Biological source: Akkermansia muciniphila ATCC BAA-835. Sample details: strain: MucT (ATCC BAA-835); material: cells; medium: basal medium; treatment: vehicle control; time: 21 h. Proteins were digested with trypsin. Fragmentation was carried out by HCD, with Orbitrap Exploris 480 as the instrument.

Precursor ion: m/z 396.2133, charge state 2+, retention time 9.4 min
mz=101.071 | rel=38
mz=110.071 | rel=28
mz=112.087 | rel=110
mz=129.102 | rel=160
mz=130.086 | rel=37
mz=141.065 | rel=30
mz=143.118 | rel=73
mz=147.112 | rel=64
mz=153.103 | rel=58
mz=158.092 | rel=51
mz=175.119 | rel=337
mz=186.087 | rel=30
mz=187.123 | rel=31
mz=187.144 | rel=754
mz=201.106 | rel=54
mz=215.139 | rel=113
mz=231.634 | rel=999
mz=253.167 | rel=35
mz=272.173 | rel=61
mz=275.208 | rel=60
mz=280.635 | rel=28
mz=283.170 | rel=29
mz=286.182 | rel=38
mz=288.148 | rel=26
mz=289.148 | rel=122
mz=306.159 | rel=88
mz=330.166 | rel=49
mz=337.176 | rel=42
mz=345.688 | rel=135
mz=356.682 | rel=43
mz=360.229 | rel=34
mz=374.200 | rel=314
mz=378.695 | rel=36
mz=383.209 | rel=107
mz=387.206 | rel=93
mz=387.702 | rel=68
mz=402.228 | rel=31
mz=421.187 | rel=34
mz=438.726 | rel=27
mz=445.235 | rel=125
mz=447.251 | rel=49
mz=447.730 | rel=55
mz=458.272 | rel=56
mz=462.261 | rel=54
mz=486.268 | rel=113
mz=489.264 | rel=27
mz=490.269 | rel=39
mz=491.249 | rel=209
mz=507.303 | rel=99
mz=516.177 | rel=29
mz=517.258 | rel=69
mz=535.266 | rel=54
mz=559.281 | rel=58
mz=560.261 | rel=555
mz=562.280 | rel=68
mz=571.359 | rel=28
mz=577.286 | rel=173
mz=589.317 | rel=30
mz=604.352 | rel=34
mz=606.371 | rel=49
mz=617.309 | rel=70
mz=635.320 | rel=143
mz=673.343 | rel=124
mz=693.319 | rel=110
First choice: TIDSLSR
Confidence in the match: tentative, 60%
Not ruled out: -
Neutral mass: 790.412 Da
Fragment ions: 175.119: y(1), 462.261: y(4), 231.634: y(4)++, 577.286: y(5), 289.148: y(5)++, 345.688: y(6)++, 215.139: b(2), 330.166: b(3), 617.309: b(6), 158.092: y(1)-NH3, 445.235: y(4)-NH3, 559.281: y(5)-H2O, 560.261: y(5)-NH3, 280.635: y(5)-NH3++, 673.343: y(6)-NH3, 337.176: y(6)-NH3++, 187.144: a(2), 589.317: a(6), 387.206: precursor-H2O++, 387.702: precursor-NH3++, 112.087: imm(R-NH3)